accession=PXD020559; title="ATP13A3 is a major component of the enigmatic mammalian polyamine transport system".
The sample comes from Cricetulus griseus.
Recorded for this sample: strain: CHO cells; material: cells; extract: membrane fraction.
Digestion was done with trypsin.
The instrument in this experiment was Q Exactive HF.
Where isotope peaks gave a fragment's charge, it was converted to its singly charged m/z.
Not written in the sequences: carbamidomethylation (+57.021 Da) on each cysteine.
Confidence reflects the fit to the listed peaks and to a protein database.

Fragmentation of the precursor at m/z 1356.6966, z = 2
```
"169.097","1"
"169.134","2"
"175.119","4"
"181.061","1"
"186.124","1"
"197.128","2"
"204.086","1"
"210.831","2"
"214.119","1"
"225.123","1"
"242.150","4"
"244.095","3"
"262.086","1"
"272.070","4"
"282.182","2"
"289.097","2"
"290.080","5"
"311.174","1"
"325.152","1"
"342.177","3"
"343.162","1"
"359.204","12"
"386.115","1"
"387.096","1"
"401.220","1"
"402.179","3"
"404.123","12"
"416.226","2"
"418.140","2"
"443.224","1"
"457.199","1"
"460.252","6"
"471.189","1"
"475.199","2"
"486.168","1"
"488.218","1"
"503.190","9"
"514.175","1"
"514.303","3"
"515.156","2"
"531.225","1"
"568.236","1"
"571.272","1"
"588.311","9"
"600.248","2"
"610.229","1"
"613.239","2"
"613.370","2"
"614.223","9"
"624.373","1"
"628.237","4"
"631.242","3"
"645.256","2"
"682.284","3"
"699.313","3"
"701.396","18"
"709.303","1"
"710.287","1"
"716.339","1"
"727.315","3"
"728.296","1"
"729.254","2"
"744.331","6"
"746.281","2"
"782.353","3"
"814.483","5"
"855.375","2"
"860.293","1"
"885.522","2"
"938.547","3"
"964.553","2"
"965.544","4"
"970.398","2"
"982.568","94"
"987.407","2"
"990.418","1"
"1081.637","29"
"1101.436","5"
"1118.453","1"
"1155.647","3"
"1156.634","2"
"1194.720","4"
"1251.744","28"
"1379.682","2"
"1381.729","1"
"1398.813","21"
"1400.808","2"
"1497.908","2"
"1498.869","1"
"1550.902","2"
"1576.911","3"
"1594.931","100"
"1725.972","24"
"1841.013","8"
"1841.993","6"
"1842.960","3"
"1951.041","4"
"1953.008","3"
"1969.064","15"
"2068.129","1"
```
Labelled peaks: 169.097 is int PA; 169.134 is int PV-CO; 175.119 is y1; 186.124 is int NV-CO; 197.128 is int PV; 214.119 is int NV; 225.123 is b2-NH3; 242.150 is b2; 244.095 is int EN; 262.086 is int CE-CO; 272.070 is int CE-H2O; 282.182 is int PAI; 289.097 is int QC; 290.080 is int CE; 325.152 is int ENV-H2O; 342.177 is y3-NH3; 343.162 is int ENV; 359.204 is y3; 386.115 is int CEN-H2O; 401.220 is int PVFG; 402.179 is b3; 404.123 is int CEN; 418.140 is int QCE; 443.224 is y4-NH3; 460.252 is y4; 503.190 is int CENV; 514.303 is int PVFGI; 531.225 is b4; 588.311 is y5; 613.370 is int PVFGIV; 624.373 is int PAIIQT; 628.237 is b5-NH3; 701.396 is y6; 716.339 is a6; 727.315 is b6-NH3; 744.331 is b6; 814.483 is y7; 855.375 is b7-NH3; 885.522 is y8; 964.553 is y9-H2O; 965.544 is y9-NH3; 970.398 is b8-NH3; 982.568 is y9; 1081.637 is y10; 1101.436 is b9-NH3; 1118.453 is b9; 1194.720 is y11; 1251.744 is y12; 1398.813 is y13; 1576.911 is y15-H2O; 1594.931 is y15; 1725.972 is y16; 1841.013 is y17; 1951.041 is y18-H2O; 1969.064 is y18; 2068.129 is y19
Peptide call: LQCENVQDMPVFGIVPAIIQTPSR
How sure: 0.99
Alternative assignments: none close
Mods: only the fixed ones
Bond coverage: 20 of 23
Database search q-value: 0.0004